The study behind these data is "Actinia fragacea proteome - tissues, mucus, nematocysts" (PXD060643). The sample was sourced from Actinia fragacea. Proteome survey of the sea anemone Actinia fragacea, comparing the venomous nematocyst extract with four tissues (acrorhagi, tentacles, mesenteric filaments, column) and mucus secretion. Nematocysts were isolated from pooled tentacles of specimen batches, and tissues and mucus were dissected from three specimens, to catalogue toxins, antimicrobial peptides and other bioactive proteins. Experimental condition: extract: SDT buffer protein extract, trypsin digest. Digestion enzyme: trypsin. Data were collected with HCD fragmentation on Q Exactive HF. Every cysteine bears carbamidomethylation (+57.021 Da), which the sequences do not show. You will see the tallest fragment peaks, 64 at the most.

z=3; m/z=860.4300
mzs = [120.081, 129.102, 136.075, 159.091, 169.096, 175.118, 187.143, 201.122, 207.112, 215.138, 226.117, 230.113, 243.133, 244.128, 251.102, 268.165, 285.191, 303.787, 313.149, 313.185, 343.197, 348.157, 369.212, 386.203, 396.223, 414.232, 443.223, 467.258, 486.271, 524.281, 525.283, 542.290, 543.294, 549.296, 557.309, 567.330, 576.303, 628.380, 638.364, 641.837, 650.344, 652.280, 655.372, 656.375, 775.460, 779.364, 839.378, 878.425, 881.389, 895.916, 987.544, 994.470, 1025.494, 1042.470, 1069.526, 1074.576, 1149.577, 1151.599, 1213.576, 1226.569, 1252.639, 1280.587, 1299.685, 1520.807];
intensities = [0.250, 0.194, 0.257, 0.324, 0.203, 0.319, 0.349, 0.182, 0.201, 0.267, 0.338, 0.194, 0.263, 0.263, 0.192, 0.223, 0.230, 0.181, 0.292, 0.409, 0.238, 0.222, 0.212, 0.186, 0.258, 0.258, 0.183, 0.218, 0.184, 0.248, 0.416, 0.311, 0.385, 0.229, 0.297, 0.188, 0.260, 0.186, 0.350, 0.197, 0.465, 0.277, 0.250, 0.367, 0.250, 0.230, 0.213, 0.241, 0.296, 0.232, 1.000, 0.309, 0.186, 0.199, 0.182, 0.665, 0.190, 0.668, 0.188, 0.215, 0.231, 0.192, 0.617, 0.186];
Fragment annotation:
- y1+, 175.118
- y5+, 549.296
- y7+, 775.460
- y9+, 987.544
- y10+, 1074.576
- y12+, 1299.685
- y12++, 650.344
- b6+, 652.280
- b8+, 881.389
- b9+, 994.470
- b12+, 1280.587
- y12-NH3++, 641.837
- int. TNP, 313.149
- int. QIA, 313.185
- int. TQI, 343.197
- int. TQIA, 414.232
- immonium W, 159.091
Proposed peptides:
- GHN[Deamidated]GWVTQIATNPQSPDIILSSSR: 80%
- anything else: 20%